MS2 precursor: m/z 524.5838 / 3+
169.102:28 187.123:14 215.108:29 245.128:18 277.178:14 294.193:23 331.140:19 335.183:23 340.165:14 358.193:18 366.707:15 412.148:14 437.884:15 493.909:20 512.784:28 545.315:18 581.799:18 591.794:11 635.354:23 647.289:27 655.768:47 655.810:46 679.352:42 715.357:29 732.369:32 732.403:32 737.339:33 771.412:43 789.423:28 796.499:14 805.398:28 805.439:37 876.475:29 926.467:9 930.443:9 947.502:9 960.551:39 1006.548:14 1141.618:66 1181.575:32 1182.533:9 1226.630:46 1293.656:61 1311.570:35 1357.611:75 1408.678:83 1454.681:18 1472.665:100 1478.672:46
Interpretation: VDMSDQFGM[Oxidation]TLRR
Probability: 90%
Elemental formula: C64H106N20O22S2
Calculated mass: 1570.7232 Da
Mass error: +4.0 ppm
Explained intensity: 29%
Matched peaks: b(2) 215.108, y(6)-17^2+ 366.707, y(8)^2+ 512.784, y(11)^2+ 679.352, y(6)-17 732.403, y(8)-64 960.551, y(8)-18 1006.548, y(10) 1226.630, y(11)-64 1293.656, y(12)-18 1454.681, y(12) 1472.665

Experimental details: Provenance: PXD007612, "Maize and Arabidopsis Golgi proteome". The study covers Arabidopsis thaliana and Zea mays. Proteins were proteolysed with trypsin. Measured on TripleTOF 5600.